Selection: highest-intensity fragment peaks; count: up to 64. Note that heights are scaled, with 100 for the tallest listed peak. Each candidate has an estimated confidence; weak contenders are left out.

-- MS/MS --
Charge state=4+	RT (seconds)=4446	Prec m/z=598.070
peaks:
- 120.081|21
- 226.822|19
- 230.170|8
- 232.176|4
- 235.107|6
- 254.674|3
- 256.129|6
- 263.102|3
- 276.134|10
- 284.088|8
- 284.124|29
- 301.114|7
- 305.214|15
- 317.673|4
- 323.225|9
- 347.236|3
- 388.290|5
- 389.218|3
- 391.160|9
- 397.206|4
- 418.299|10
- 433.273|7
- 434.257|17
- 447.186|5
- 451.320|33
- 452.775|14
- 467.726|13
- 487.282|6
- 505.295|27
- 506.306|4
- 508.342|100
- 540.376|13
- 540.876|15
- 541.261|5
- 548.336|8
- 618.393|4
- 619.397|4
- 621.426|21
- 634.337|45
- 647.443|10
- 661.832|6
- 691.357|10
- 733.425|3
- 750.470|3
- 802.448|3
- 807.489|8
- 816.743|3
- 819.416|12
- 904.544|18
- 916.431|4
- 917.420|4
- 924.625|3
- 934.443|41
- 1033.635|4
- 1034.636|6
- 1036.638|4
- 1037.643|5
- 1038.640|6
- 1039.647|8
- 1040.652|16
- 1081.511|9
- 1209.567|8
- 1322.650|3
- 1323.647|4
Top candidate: [+304.2071]-EAEGQDFQLYPGELGK[+304.2071]
Reliability: 99%
Calculated monoisotopic mass: 2388.2458 Da
Share of listed intensity explained: 69%
Peak assignments: imm(F) (120.081), int(DF-CO) (235.107), y2++ (254.674), int(DF) (263.102), int(FQ) (276.134), int(PGE) (284.124), int(GQD) (301.114), whole tag (305.214), int(FQL) (389.218), int(QDF) (391.160), int(PGEL) (397.206), b1 (434.257), int(YPGE) (447.186), y1 (451.320), y6++ (452.775), b2-H2O (487.282), b2 (505.295), y2 (508.342), y3 (621.426), b3 (634.337), b4 (691.357), y4 (750.470), y5 (807.489), b5 (819.416), y6 (904.544), b6-H2O (916.431), b6-NH3 (917.420), b6 (934.443), b7 (1081.511), b8 (1209.567), b9 (1322.650), b9 iso1 (1323.647)

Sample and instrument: Proteolysis was carried out with trypsin. The mass spectrometer used for acquisition was Orbitrap Fusion Lumos.